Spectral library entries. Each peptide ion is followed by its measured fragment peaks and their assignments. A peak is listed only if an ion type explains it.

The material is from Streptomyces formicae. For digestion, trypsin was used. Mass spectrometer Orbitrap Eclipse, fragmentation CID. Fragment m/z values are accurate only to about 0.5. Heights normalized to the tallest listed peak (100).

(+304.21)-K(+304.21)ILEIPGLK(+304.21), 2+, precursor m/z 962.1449
<peaks>
451.28 15 <y1>
564.36 5 <y2>
621.51 4 <y3>
718.48 100 <y4>
719.48 9 <y4 isotope>
737.51 20 <b1>
738.44 3 <b1 isotope>
831.57 19 <y5>
850.63 22 <b2>
942.69 3 <y6-H2O>
953.28 3 <prec-H2O++>
1073.63 11 <y7>
1092.71 43 <b4>
1093.57 4 <b4 isotope>
1186.71 9 <y8>
1205.74 98 <b5>
1206.74 20 <b5 isotope>
1302.75 3 <b6>
1359.83 3 <b7>
1472.93 21 <b8>
1473.92 4 <b8 isotope>
</peaks>
Estimated probability: 0.99

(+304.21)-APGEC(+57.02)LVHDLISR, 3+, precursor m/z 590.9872
<peaks>
370.66 49 <y6++>
376.26 36 <b1>
420.21 16 <y7++>
466.69 12 <b6++>
470.29 21 <y4-H2O>
488.30 28 <y4>
502.32 21 <a3>
530.38 11 <b3>
556.77 26 <y9++>
603.31 54 <y5>
604.38 13 <y5 isotope>
642.32 25 <b9++>
659.36 33 <b4>
698.25 20 <y12++>
740.37 100 <y6>
741.38 28 <y6 isotope>
755.39 8 <b11++>
819.37 31 <b5>
820.46 10 <b5 isotope>
839.46 40 <y7>
840.44 12 <y7 isotope>
932.38 22 <b6>
933.53 10 <b6 isotope>
952.55 9 <y8>
1031.54 38 <b7>
</peaks>
Estimated probability: 0.99